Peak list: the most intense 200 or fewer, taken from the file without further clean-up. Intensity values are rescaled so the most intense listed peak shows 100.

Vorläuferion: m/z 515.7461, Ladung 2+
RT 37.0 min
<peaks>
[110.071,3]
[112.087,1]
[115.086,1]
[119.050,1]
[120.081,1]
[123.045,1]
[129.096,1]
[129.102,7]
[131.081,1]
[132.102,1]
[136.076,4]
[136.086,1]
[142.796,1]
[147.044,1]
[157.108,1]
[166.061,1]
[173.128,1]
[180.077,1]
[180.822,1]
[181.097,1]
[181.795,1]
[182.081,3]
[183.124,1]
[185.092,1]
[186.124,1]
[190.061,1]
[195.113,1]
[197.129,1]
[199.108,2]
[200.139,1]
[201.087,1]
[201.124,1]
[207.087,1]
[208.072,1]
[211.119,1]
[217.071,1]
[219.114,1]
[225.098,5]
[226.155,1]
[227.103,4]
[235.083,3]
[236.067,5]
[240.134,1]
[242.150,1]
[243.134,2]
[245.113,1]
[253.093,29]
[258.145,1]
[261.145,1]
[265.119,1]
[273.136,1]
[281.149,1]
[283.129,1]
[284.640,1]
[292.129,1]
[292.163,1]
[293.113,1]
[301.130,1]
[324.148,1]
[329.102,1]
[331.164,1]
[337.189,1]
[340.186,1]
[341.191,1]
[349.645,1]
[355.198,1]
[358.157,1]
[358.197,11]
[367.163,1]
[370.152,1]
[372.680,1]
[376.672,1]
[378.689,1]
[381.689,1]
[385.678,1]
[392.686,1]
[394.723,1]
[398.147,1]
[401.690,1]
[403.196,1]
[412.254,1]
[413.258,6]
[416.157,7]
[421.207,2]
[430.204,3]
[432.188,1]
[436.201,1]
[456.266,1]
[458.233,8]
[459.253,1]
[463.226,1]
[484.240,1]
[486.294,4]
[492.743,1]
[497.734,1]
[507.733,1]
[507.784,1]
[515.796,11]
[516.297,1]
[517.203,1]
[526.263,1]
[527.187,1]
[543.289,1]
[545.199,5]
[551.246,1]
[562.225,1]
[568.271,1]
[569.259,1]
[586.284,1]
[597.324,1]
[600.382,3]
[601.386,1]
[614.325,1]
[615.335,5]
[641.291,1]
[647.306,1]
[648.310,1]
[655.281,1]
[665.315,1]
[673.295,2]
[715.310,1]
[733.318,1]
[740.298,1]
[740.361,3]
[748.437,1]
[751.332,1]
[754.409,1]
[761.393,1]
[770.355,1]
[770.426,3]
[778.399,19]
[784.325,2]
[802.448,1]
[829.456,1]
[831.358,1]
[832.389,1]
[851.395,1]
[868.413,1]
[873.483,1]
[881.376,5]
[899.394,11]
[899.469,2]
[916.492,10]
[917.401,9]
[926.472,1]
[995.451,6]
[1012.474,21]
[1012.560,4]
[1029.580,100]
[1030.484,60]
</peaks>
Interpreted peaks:
132.102  y1 +L
261.145  y2 +E
358.197  y3 +P
486.294  y4 +K
615.335  y5 +E
778.399  y6 +Y
458.233  y7++ +H
253.093  b2 +DH
416.157  b3 +Y
545.199  b4 +E
673.295  b5 +K
385.678  b6++ +P
899.394  b7 +E
243.134  y2-H2O
340.186  y3-H2O
597.324  y5-H2O
235.083  b2-H2O
398.147  b3-H2O
527.187  b4-H2O
655.281  b5-H2O
376.672  b6-H2O++
881.376  b7-H2O
225.098  a2
517.203  a4
1030.484  prec
337.189  int. EKP-H2O
355.198  int. EKP
403.196  int. YEK-H2O
421.207  int. YEK
484.240  int. EKPE
110.071  immonium H
136.076  immonium Y
341.191  y3-H2O iso1
Putative peptide: DHYEKPEL (confident)
Molecular formula: C46H67N11O16
Monoisotopic mass: 1029.4767 Da
Precursor mass error: +0.9 ppm
Intensity explained: 43%
Bonds covered: 7 of 7
Measured neutral mass: 1029.478 Da
Probably co-isolated: RASDLARQI, charge 2, m/z 515.29; its peaks: b4 430.204, b5 543.289, y5 600.382, b6 614.325, b7 770.426, y7 802.448, y8 873.483

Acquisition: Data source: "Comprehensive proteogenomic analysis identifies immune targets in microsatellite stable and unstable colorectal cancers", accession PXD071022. Organism(s): Homo sapiens. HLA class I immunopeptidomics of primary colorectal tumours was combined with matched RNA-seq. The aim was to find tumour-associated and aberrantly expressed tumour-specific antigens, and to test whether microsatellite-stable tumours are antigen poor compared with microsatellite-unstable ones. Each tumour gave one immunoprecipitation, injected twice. Recorded for this sample: material: primary tumor tissue (colon); clinical group: colorectal adenocarcinoma; extract: HLA class I peptides (W6/32 immunoprecipitation). Enzyme field: none; sample not digested. The experiment used Orbitrap Ascend as its mass spectrometer.